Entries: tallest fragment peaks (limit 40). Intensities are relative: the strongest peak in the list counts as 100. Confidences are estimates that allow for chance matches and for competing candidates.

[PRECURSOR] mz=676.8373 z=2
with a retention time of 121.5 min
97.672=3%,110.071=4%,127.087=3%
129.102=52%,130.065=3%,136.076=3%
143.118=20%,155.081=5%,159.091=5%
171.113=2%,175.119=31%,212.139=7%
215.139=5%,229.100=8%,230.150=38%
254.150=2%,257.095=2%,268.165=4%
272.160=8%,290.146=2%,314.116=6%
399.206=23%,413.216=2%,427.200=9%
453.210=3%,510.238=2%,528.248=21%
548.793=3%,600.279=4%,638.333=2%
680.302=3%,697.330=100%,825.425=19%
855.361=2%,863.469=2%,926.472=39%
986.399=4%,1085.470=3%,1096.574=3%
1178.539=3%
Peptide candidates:
1) C[+39.9949]IGITKPFYDR [moderate, 75%]
2) something unlisted [very weak, 25%]
Ions assigned:
mz,ion
136.076,Imm-Y
143.118,internal IG-CO
171.113,internal IG
175.119,y(1)
212.139,internal TK-H2O
215.139,internal IT
229.100,a(2)
230.150,internal TK
254.150,internal GIT-H2O
257.095,b(2)
272.160,internal GIT
290.146,y(2)
314.116,b(3)
399.206,a(4)
413.216,y(6)(2+)
427.200,b(4)
453.210,y(3)
510.238,b(5)-H2O
528.248,b(5)
548.793,y(9)(2+)
600.279,y(4)
638.333,b(6)-H2O
680.302,y(5)-NH3
697.330,y(5)
825.425,y(6)
926.472,y(7)
1096.574,y(9)

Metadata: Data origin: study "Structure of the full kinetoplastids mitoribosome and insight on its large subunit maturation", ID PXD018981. The study's record names Leishmania tarentolae and Trypanosoma cruzi cruzi. Proteins were subjected to digestion with trypsin. The measurements were made on Q Exactive.